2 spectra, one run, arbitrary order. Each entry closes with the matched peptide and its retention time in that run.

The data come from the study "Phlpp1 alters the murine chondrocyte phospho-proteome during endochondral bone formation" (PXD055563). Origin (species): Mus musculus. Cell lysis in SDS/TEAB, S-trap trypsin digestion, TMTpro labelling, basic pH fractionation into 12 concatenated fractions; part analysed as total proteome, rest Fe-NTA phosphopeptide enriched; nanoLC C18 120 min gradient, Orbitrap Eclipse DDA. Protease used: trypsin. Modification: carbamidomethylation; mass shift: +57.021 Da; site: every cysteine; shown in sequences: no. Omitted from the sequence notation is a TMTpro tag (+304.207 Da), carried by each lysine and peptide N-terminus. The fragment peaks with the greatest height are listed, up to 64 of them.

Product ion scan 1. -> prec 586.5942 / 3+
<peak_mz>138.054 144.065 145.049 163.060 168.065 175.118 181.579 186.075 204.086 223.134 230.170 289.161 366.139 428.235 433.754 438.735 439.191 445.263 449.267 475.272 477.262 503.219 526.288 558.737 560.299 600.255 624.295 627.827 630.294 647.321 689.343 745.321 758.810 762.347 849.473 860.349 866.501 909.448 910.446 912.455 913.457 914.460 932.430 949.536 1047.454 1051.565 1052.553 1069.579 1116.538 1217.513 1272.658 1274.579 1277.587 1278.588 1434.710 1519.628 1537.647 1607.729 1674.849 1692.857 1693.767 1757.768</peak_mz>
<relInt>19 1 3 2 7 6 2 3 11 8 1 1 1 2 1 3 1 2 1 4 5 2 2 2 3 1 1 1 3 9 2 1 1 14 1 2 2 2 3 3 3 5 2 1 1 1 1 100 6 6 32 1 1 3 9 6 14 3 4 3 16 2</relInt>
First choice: GDM(ox)EQN(deam)DSDNRR, firm, 99%
Identified fragments: y1 = 175.12; y3(2+) = 223.13; y3-17 = 428.24; y7(2+) = 439.19; y3 = 445.26; a2 = 449.27; b2 = 477.26; y8(2+) = 503.22; y9-18(2+) = 558.74; b3-64 = 560.30; b3 = 624.30; y5-17 = 630.29; y5 = 647.32; b4-64 = 689.34; y6-17 = 745.32; y6 = 762.35; y7-17 = 860.35; b6-64 = 932.43; b7-64 = 1047.45; y10-64 = 1217.51; parent = 1757.77
Recorded at 15.3 min

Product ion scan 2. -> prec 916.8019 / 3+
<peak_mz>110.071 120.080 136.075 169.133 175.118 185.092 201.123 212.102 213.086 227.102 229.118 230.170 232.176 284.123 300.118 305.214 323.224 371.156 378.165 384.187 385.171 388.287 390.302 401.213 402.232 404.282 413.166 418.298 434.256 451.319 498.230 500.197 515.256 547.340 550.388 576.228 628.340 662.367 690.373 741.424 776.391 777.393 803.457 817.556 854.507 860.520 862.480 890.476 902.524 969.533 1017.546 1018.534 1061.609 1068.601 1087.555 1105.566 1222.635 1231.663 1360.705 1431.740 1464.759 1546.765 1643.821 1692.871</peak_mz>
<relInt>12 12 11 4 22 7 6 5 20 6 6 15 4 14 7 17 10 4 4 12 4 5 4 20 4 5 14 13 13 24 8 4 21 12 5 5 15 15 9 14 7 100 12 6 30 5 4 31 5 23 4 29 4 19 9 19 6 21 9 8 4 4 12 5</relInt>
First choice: EIDDIQSPDAEYVDLLLNPER, firm, 99%
Identified fragments: imm. Y = 136.08; y1 = 175.12; int(SP) = 185.09; int(ID-28) = 201.12; int(NP) = 212.10; int(PD) = 213.09; int(PE) = 227.10; int(ID) = 229.12; int(PDA) = 284.12; int(SPD) = 300.12; intact tag = 305.21; int(SPDA) = 371.16; int(YVD) = 378.17; y3-17 = 384.19; y3 = 401.21; int(PDAE) = 413.17; b1 = 434.26; y4-17 = 498.23; y4 = 515.26; b2 = 547.34; int(PDAEY) = 576.23; y5 = 628.34; b3 = 662.37; y6 = 741.42; b4 = 777.39; y7 = 854.51; a5 = 862.48; b5 = 890.48; y8 = 969.53; b6 = 1018.53; y9 = 1068.60; b7-18 = 1087.56; b7 = 1105.57; y10 = 1231.66; y11 = 1360.71; y12 = 1431.74; y13 = 1546.77; y14 = 1643.82
Recorded at 117.4 min